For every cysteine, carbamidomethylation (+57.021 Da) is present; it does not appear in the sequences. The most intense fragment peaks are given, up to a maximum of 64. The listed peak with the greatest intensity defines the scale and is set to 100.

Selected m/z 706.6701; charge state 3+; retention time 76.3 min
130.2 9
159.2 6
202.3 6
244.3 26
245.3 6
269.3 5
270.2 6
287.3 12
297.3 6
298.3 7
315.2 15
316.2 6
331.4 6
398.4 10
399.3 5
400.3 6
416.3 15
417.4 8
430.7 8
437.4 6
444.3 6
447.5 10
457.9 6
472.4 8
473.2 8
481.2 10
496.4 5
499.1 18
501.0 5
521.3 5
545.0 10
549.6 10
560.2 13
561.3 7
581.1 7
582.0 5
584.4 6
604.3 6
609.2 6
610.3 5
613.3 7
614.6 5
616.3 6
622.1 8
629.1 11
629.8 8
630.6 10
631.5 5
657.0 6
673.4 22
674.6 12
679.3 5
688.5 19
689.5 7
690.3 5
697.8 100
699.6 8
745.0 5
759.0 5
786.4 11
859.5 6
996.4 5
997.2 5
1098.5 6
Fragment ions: 244.3 is y2 +PK | 400.3 is y4 +GV | 584.4 is y6 +AL | 699.6 is y7 +D | 629.1 is y12(2+) | 444.3 is b4 | 604.3 is b5 +C | 545.0 is b9(2+) | 629.8 is b11(2+) +AV | 130.2 is y1-NH3 | 416.3 is a4
Peptide candidates:
  NSEICQEVQAVCDALGVPK at M+1, probability 40%
  NSEICQ[Deamidated]EVQAVCDALGVPK, probability 25%
  NSEICQEVQ[Deamidated]AVCDALGVPK, probability 20%
Taxon: Mus musculus

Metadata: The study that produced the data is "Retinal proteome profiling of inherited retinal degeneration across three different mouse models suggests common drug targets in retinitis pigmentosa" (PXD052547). The sample was obtained from Mus musculus. Conditions of this sample: material: retina; genotype: RhoP23H/WT heterozygous; health: retinitis pigmentosa model (autosomal dominant). Proteins were proteolysed with trypsin. Acquisition details: instrument Orbitrap Fusion Lumos, fragmentation HCD. Fragment masses are of low resolution, good to about 0.5 m/z.